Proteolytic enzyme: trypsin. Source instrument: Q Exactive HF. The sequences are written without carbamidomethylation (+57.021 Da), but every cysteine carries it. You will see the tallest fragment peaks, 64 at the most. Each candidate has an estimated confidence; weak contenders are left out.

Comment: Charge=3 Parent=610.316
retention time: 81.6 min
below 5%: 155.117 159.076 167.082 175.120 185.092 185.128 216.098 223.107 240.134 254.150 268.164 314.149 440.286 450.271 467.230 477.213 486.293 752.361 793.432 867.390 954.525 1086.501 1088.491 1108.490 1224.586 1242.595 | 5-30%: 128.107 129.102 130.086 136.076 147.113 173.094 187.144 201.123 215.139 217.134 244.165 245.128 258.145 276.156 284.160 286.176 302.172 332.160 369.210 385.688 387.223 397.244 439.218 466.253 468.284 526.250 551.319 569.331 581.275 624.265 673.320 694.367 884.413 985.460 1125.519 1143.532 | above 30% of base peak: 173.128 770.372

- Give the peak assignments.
  129.10 y1-H2O
130.09 y1-NH3
136.08 Y immonium
147.11 y1
159.08 GT internal
173.09 AT internal
173.13 a2
185.13 LA internal
187.14 TL-CO internal
201.12 b2
215.14 TL internal
216.10 TN internal
217.13 PF-CO internal
245.13 PF internal
258.15 y2-H2O
268.16 TLA-H2O internal
276.16 y2
284.16 b3-H2O
286.18 TLA internal
302.17 b3
314.15 PFS-H2O internal
332.16 PFS internal
385.69 y6^2
387.22 TLAT internal
397.24 b4-H2O
439.22 y3
468.28 b5-H2O
486.29 b5
526.25 y4
569.33 b6-H2O
624.27 PFSYE internal
673.32 y5
752.36 y6-H2O
770.37 y6
867.39 y7-NH3
884.41 y7
985.46 y8
1086.50 y9
1125.52 y10-H2O
1143.53 y10
1224.59 y11-H2O
1242.60 y11

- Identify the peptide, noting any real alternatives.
  TVTLATVGTTNPFSYEK (0.99)
Apparently also in the isolation window: EGLMTTIHAYTGDQMVLDGPHR/4 at m/z 611.29, with y1 175.12, y4 466.25, y5 581.28, y6 694.37, y7 793.43